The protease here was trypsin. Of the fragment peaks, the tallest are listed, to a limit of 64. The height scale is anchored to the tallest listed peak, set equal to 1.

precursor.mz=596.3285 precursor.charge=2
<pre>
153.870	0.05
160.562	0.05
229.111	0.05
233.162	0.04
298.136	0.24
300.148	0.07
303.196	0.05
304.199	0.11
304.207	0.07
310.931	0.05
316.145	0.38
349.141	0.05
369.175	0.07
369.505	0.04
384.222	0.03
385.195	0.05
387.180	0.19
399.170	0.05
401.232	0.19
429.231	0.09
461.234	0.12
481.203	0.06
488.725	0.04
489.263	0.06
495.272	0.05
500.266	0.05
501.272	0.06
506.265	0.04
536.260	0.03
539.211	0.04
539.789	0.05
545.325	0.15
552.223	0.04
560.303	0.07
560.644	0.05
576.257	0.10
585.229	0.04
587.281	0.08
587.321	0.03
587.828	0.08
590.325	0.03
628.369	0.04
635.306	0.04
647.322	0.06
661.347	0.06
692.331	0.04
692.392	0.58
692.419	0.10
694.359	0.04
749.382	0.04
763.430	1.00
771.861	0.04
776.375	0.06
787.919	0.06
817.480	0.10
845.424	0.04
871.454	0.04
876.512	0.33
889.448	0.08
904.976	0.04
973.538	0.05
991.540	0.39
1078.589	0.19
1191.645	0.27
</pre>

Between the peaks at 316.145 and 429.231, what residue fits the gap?
The match is leucine or isoleucine (L/I): gap 113.086, residue mass 113.084.

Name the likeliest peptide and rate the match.
1. LSDIAFELVGK (prob. 0.99)

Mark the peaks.
763.430: y(7) | 692.392: y(6) | 991.540: y(9) | 316.145: b(3) | 876.512: y(8) | 1191.645: p | 298.136: b(3)-H2O | 545.325: y(5) | 461.234: int IAFE | 429.231: b(4) | 776.375: b(7) | 489.263: int FELV | 303.196: y(3) | 500.266: b(5) | 539.789: y(10)(2+) | 973.538: y(9)-H2O | 871.454: b(8)-H2O | 587.321: p-H2O(2+)

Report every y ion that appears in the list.
y3, y5, y6, y7, y8, y9 and y10.

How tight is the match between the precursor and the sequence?
The calculated m/z is 596.3346, so the error is -10.3 ppm.

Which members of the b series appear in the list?
b3, b4, b5 and b7.

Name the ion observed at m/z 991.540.
m/z 991.540, ion y(9), the last 9 residues (DIAFELVGK), charge 1+.